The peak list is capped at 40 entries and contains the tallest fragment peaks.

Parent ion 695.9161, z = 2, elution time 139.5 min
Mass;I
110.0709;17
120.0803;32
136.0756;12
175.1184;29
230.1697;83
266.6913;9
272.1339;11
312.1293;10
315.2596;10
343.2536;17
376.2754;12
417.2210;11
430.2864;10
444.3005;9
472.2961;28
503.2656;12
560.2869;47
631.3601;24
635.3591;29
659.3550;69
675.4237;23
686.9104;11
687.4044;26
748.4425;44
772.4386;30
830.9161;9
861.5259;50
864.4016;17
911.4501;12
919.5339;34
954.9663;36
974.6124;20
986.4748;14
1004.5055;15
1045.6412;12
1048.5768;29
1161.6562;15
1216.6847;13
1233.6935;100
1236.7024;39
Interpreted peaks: 230.1697: whole tag, 861.5259: b5, 748.4425: b4, 919.5339: y8, 1048.5768: y9, 175.1184: y1, 635.3591: b3, 472.2961: b2, 687.4044: p-NH3^2, 974.6124: b6, 343.2536: b1, 136.0756: Imm-Y, 1045.6412: b7, 417.2210: y4, 686.9104: p-H2O^2, 272.1339: y2-NH3, 315.2596: a1, 444.3005: a2
Call: [TMT6plex]-LEYLLLAGNR (99%)
PTMs: a TMT 6/10/11-plex tag on the N-terminus | Precursor error: -0.5 ppm | Matched intensity: 45% | Backbone bonds with an ion: 8 of 9 | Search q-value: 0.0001

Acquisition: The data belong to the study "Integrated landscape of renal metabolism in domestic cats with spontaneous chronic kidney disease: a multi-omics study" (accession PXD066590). Species: Felis catus. Sample details: material: kidney medulla. Protein cleavage by trypsin. Spectra from Orbitrap Fusion Lumos.